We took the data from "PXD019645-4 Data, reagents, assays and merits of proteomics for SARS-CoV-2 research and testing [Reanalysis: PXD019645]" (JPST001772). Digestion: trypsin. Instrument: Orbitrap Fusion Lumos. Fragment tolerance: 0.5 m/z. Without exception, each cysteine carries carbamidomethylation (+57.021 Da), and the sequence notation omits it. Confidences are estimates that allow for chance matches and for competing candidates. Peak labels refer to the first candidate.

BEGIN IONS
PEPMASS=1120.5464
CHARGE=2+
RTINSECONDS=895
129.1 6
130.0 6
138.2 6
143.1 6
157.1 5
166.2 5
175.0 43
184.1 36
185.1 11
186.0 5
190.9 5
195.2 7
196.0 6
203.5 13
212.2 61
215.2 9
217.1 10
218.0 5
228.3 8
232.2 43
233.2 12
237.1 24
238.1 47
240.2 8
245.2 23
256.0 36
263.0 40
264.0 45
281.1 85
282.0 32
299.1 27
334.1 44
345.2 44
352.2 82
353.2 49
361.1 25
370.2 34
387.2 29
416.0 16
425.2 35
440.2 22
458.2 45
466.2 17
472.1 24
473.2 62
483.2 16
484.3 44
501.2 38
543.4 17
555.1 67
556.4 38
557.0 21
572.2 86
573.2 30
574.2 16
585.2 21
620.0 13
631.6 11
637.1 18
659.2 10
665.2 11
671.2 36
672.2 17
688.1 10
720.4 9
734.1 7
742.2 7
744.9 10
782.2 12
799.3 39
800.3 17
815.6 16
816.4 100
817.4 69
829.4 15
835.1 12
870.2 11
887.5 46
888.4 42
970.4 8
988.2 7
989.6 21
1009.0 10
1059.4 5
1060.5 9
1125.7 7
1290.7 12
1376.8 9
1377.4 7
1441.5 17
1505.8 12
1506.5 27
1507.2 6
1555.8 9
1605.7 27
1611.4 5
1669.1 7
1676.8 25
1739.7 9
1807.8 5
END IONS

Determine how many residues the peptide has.
21 residues.

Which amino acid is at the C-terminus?
Residue: arginine (R).

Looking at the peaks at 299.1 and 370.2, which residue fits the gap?
The residue matching the gap of 71.1 is alanine (A), residue mass 71.0.

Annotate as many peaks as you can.
175.0 -> y1 | 232.2 -> y2 | 345.2 -> y3 | 473.2 -> y4 | 816.4 -> y7 | 1059.4 -> y10 | 835.1 -> y15^2 | 1739.7 -> y16 | 212.2 -> b2 | 299.1 -> b3 | 370.2 -> b4 | 501.2 -> b5 | 671.2 -> b7 | 157.1 -> y1-18 | 970.4 -> y9-18 | 195.2 -> b2-17 | 281.1 -> b3-18 | 352.2 -> b4-18 | 483.2 -> b5-18 | 484.3 -> b5-17 | 555.1 -> b6-17 | 782.2 -> b8-18 | 870.2 -> b9-17 | 184.1 -> a2 | 572.2 -> b6 or y5 | 887.5 -> y8 or b9 | 672.2 -> b7 M+1

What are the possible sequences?
NPSAMAVESFM(ox)ATAPFVQIGR
Confidence in the match: confident, 98%